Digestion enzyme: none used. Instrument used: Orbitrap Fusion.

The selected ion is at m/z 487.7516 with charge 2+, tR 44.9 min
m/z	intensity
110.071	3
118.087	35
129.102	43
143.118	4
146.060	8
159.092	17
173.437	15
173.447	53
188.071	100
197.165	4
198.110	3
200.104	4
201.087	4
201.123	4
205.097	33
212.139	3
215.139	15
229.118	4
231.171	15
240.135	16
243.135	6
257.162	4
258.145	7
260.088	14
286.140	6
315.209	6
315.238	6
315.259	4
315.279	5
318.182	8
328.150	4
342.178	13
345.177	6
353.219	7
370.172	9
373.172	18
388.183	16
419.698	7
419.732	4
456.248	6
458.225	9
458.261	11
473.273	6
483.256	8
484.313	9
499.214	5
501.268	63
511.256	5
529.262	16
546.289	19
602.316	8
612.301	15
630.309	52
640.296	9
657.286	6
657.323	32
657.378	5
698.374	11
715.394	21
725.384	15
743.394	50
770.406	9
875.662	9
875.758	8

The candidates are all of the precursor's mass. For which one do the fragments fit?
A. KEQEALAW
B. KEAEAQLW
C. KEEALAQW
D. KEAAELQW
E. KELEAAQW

B; KEAEAQLW. In terms of matched b and y ions, the counts are 3 for A, 7 for B, 4 for C, 4 for D and 3 for E.

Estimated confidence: firm
Annotated peaks: a(5) = 501.268, y(1) = 205.097, b(6) = 657.323, W immonium = 159.092, b(5) = 529.262, b(2)-H2O = 240.135, b(6)-NH3 = 640.296, b(7) = 770.406, b(4) = 458.225, y(2) = 318.182, b(2) = 258.145, b(5)-H2O = 511.256